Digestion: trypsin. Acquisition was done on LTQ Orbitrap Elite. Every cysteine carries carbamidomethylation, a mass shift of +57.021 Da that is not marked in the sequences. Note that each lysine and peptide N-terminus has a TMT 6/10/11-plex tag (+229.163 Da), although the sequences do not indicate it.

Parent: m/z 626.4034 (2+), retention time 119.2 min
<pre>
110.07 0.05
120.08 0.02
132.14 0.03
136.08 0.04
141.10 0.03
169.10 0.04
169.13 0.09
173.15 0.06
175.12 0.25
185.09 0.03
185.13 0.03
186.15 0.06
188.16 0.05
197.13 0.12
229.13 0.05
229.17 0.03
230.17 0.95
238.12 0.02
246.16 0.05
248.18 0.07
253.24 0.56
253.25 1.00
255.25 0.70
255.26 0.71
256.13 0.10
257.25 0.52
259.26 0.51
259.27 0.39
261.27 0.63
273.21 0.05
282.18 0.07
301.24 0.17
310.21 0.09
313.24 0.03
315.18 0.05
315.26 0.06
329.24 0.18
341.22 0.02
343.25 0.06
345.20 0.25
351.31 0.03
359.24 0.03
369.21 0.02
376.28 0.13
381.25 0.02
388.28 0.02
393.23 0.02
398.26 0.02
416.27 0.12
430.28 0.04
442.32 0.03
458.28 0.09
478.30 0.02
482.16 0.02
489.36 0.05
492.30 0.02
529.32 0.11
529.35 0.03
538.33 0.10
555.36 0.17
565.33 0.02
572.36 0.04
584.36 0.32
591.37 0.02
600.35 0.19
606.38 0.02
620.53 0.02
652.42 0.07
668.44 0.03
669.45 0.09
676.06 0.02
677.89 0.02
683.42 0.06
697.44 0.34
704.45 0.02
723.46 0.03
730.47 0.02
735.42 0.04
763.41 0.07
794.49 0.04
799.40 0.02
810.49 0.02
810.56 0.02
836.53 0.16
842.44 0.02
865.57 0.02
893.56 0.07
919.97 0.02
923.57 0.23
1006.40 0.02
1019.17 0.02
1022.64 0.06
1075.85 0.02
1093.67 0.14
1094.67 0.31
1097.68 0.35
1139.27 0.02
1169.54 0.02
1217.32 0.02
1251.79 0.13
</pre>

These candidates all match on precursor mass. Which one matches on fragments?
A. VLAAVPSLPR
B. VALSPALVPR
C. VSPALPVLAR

C. Looking at matched b and y ions, we get 5 for A, 6 for B and 12 for C.

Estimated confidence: 0.99
What each peak is: 230.17 tag ion; 697.44 b5; 584.36 b4; 175.12 y1; 923.57 y9; 329.24 b1; 301.24 a1; 555.36 y5; 836.53 y8; 1251.79 precursor; 416.27 b2; 538.33 y5-NH3; 669.45 a5; 229.13 y2-NH3; 246.16 y2; 794.49 b6; 359.24 y3; 668.44 y6; 398.26 b2-H2O; 388.28 a2